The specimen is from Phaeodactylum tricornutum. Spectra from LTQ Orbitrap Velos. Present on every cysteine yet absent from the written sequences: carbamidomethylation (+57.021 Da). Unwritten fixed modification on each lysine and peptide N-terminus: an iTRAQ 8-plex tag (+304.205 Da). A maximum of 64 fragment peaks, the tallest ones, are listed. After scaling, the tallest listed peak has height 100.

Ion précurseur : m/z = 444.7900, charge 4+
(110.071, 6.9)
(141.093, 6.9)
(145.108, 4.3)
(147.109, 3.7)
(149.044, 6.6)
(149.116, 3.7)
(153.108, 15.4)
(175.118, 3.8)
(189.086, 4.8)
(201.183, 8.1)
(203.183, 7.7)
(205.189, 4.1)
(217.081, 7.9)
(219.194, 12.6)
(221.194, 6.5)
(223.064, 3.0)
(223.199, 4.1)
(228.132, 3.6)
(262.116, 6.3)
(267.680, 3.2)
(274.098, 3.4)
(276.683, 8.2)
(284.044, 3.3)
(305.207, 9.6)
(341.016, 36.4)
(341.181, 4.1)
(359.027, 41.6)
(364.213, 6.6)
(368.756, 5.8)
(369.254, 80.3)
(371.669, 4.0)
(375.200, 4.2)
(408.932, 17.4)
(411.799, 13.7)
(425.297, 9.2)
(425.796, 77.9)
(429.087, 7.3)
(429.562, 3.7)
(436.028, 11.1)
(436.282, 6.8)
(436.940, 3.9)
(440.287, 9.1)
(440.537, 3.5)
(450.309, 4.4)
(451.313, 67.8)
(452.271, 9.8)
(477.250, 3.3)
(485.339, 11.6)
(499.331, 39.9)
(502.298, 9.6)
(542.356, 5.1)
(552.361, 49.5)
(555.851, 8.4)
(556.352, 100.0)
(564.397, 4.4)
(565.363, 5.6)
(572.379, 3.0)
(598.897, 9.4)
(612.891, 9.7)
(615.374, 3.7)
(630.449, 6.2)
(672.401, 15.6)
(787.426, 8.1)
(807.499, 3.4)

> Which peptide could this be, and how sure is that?
KLFNLTK
How sure: secure, 99%

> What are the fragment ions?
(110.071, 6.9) unknown
(141.093, 6.9) unknown
(145.108, 4.3) unknown
(147.109, 3.7) unknown
(149.044, 6.6) unknown
(149.116, 3.7) unknown
(153.108, 15.4) unknown
(175.118, 3.8) unknown
(189.086, 4.8) unknown
(201.183, 8.1) unknown
(203.183, 7.7) unknown
(205.189, 4.1) unknown
(217.081, 7.9) unknown
(219.194, 12.6) unknown
(221.194, 6.5) unknown
(223.064, 3.0) unknown
(223.199, 4.1) unknown
(228.132, 3.6) int. NL
(262.116, 6.3) int. FN
(267.680, 3.2) y2-H2O++
(274.098, 3.4) unknown
(276.683, 8.2) y2++
(284.044, 3.3) unknown
(305.207, 9.6) tag ion
(341.016, 36.4) unknown
(341.181, 4.1) unknown
(359.027, 41.6) unknown
(364.213, 6.6) unknown
(368.756, 5.8) unknown
(369.254, 80.3) b1++
(371.669, 4.0) unknown
(375.200, 4.2) int. LFN
(408.932, 17.4) unknown
(411.799, 13.7) unknown
(425.297, 9.2) unknown
(425.796, 77.9) b2++
(429.087, 7.3) unknown
(429.562, 3.7) unknown
(436.028, 11.1) unknown
(436.282, 6.8) unknown
(436.940, 3.9) unknown
(440.287, 9.1) precursor-H2O++++
(440.537, 3.5) precursor-H2O++++ iso1
(450.309, 4.4) unknown
(451.313, 67.8) y1
(452.271, 9.8) unknown
(477.250, 3.3) unknown
(485.339, 11.6) unknown
(499.331, 39.9) b3++
(502.298, 9.6) unknown
(542.356, 5.1) unknown
(552.361, 49.5) y2
(555.851, 8.4) unknown
(556.352, 100.0) b4++
(564.397, 4.4) unknown
(565.363, 5.6) unknown
(572.379, 3.0) unknown
(598.897, 9.4) unknown
(612.891, 9.7) b5++
(615.374, 3.7) unknown
(630.449, 6.2) unknown
(672.401, 15.6) unknown
(787.426, 8.1) unknown
(807.499, 3.4) unknown

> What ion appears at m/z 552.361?
That peak, m/z 552.361, is y2: the last 2 residues (TK), charge 1+.